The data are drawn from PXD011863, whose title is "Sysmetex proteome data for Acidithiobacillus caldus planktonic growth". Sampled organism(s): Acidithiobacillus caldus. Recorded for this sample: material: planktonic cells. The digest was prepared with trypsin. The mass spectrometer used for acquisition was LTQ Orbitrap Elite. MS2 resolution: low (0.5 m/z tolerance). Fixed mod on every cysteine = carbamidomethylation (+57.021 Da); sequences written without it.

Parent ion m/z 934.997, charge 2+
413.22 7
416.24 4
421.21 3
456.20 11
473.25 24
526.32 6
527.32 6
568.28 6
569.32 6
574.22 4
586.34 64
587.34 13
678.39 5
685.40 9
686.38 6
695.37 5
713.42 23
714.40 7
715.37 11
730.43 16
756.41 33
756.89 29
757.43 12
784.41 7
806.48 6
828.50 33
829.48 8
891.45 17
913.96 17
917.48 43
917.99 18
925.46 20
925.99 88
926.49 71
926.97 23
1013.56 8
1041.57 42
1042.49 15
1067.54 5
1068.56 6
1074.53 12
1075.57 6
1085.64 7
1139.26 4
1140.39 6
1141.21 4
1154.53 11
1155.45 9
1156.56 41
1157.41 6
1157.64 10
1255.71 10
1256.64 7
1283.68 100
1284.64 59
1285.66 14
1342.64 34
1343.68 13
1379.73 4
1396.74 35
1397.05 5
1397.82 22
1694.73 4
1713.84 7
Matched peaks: 456.20 [y5-NH3], 473.25 [y5], 527.32 [b5], 568.28 [y6-H2O], 569.32 [y6-NH3], 586.34 [y6], 587.34 [y6+i], 685.40 [a7], 695.37 [b7-H2O], 713.42 [b7], 714.40 [b7+i], 715.37 [y7], 756.41 [a8], 784.41 [b8], 806.48 [y15²⁺], 828.50 [y8], 829.48 [y8+i], 925.99 [precursor-H2O²⁺], 1013.56 [a10], 1041.57 [b10], 1042.49 [b10+i], 1067.54 [y10-H2O], 1068.56 [y10-NH3], 1085.64 [y10], 1154.53 [b11], 1155.45 [b11+i], 1156.56 [y11], 1157.41 [y11+i], 1255.71 [a12], 1283.68 [b12], 1284.64 [b12+i], 1285.66 [y12], 1342.64 [y13], 1343.68 [y13+i], 1379.73 [b13-NH3], 1396.74 [b13]
Call: VASLRGEAQELELPSGGR
Conf.: firm, 99%
Elemental formula: C78H133N25O28 | Share of listed intensity explained: 67% | Bond coverage: 9 of 17 | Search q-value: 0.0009 | Protein: Glutamate--cysteine ligase (BAE27_09820, A0A1E7YLH7) | Precursor neutral mass: 1867.979 Da